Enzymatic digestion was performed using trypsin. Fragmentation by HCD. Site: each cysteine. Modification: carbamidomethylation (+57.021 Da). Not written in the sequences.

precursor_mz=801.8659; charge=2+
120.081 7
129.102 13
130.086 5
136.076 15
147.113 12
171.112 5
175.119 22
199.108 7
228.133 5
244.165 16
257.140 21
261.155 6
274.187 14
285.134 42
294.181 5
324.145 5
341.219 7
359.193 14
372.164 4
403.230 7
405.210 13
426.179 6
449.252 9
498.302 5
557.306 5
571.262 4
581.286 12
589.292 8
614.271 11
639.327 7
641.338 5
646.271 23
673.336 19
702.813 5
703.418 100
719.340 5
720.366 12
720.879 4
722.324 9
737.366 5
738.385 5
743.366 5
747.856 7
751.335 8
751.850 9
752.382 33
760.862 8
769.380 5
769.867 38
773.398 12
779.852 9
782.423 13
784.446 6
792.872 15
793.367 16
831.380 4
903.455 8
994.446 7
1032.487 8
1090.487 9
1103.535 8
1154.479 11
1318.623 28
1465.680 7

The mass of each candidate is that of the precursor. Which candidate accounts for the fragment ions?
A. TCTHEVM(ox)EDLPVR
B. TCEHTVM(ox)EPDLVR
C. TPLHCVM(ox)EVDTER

Candidate C. Counting the matched b and y ions gives 4 for A, 3 for B and 9 for C.

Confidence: 0.99
Peak assignments:
a2+	171.112
y1+	175.119
b2+	199.108
b3-H2O+	294.181
y3+	405.210
b4+	449.252
y10-CH4SO++	614.271
y10++	646.271
y11++	702.813
y12-CH4SO++	719.340
y12++	751.335
prec-CH4SO++	769.867
prec-H2O++	792.872
prec-H2O++ isotope	793.367
y7-CH4SO+	831.380
y8+	994.446
y9-CH4SO+	1090.487
y9+	1154.479